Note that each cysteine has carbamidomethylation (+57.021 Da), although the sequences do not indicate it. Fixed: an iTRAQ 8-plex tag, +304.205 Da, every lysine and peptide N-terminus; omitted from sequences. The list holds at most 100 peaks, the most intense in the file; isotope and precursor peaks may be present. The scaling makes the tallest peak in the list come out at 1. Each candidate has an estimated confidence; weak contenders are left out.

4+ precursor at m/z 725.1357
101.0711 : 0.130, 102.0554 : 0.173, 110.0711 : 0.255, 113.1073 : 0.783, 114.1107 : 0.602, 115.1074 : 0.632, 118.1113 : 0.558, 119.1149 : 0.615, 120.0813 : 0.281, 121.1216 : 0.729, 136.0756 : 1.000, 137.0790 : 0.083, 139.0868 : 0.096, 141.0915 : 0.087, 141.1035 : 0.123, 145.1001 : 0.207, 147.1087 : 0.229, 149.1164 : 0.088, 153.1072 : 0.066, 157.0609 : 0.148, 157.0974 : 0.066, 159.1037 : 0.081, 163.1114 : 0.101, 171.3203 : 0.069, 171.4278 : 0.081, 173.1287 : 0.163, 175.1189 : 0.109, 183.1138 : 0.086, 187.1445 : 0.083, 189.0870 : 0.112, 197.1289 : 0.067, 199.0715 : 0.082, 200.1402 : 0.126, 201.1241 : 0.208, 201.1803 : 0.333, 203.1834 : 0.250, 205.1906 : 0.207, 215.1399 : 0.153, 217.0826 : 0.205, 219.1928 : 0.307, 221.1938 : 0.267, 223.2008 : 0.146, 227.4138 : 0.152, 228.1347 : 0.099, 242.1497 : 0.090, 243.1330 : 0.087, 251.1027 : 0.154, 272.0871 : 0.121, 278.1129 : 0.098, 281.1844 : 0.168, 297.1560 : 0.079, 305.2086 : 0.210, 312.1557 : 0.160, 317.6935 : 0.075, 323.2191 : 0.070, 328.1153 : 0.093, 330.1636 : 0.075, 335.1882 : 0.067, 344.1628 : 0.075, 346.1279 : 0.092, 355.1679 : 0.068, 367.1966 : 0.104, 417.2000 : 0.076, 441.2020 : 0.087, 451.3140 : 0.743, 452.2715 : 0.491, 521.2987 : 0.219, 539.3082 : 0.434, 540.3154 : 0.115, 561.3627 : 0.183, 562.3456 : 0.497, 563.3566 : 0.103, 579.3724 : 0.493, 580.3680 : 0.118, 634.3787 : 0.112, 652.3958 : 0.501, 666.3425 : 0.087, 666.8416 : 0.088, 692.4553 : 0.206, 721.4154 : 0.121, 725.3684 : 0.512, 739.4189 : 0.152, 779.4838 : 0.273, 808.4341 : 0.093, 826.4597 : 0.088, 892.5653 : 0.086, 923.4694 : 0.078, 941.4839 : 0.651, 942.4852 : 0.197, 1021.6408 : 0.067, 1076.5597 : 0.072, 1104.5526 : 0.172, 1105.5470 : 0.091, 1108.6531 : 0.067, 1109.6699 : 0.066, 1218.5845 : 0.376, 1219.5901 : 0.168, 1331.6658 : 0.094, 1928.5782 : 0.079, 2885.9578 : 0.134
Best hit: FSISSDYNLEDTLSELSIQK
Probability correct: 99%
Other contenders: nothing close
Mass error: -1.0 ppm
Matched intensity: 62%
Bonds covered: 15 of 19
Protein match: Serpin domain-containing protein (LOC102186111, A0A452ELS1)
Position in protein: 312-331
Neutral mass: 2896.514 Da
Order not shown by the fragments: E10-L13, S14-E15
Fragment matches: 101.07 is Q immonium, 102.06 is E immonium, 113.11 is reporter ion, 114.11 is reporter ion, 115.11 is reporter ion, 118.11 is reporter ion, 119.11 is reporter ion, 121.12 is reporter ion, 136.08 is Y immonium, 137.08 is Y immonium isotope, 228.13 is internal NL, 242.15 is internal IQ, 243.13 is internal LE, 278.11 is internal YN, 305.21 is whole tag, 312.16 is internal DTL-H2O, 330.16 is internal DTL, 451.31 is y1, 452.27 is b1, 521.30 is b2-H2O, 539.31 is b2, 540.32 is b2 isotope, 561.36 is y2-H2O, 562.35 is y2-NH3, 579.37 is y2, 634.38 is b3-H2O, 652.40 is b3, 692.46 is y3, 721.42 is b4-H2O, 739.42 is b4, 779.48 is y4, 808.43 is b5-H2O, 826.46 is b5, 892.57 is y5, 923.47 is b6-H2O, 941.48 is b6, 942.49 is b6 isotope, 1104.55 is b7, 1105.55 is b7 isotope, 1108.65 is y7, 1218.58 is b8, 1219.59 is b8 isotope, 1331.67 is b9

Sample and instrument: The sample analysed here came from Capra hircus. For digestion, trypsin was used. Instrument for these spectra: Q Exactive HF.